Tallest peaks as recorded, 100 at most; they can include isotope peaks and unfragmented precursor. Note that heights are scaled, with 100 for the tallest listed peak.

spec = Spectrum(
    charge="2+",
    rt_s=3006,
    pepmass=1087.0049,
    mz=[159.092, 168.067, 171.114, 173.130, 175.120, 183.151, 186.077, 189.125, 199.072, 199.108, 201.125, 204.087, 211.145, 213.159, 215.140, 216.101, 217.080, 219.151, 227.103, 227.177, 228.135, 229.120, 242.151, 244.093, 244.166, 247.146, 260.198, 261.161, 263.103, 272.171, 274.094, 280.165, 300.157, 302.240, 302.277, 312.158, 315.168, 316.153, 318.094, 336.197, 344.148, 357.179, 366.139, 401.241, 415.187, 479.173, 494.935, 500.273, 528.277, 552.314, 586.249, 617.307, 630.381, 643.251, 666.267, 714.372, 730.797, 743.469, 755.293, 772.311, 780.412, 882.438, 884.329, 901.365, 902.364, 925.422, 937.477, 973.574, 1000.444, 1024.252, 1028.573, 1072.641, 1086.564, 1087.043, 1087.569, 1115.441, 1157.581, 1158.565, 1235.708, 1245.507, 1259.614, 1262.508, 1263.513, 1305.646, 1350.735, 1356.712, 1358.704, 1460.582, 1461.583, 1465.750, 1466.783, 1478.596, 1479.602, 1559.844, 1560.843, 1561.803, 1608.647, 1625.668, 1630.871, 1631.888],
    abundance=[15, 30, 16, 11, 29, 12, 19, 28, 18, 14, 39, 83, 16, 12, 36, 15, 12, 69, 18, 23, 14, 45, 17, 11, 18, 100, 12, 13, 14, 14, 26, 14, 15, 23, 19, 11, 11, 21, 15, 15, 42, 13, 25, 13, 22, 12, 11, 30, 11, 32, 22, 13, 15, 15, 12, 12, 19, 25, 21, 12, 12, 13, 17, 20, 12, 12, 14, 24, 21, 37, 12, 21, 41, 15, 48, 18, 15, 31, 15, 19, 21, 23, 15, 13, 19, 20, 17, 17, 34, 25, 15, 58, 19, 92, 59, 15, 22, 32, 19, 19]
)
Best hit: DLDANGDAEVDFSEFIVFVA
Conf.: firm
Modified residues: none
Formula: C98H141N21O35
Precursor error: +2.5 ppm
Intensity explained: 28%
From protein: S100 calcium binding protein P (S100P, F6Z563)
Protein positions: 96-115
Taxon: Equus caballus
Precursor neutral mass: 2171.995 Da
Interpreted peaks: 1478.596: b14+, 229.120: b2+, 344.148: b3+, 201.125: a2+, 1461.583: b14-NH3+, 1625.668: b15+, 189.125: y2+, 1262.508: b12+, 415.187: b4+, 1608.647: b15-NH3+, 586.249: b6+, 1000.444: b10+, 755.293: b8-NH3+, 316.153: a3+, 901.365: b9+, 1245.507: b12-NH3+, 1479.602: b14+ iso1, 1115.441: b11+, 1460.582: b14-H2O+, 884.329: b9-NH3+, 171.114: y2-H2O+, 1263.513: b12+ iso1, 336.197: y3+, 300.157: internal LDA, 772.311: b8+, 902.364: b9+ iso1, 244.093: internal GDA

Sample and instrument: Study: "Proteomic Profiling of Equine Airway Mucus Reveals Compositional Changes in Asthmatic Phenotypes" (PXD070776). The sample was obtained from Equus caballus. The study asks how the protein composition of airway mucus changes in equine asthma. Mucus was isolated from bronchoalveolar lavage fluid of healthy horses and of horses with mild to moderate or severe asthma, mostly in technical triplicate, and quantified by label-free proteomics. The sample: material: airway mucus from bronchoalveolar lavage fluid; extract: Alcian Blue precipitated mucus pellet, FASP tryptic digest. The protease here was trypsin. Measured on Q Exactive HF (HCD).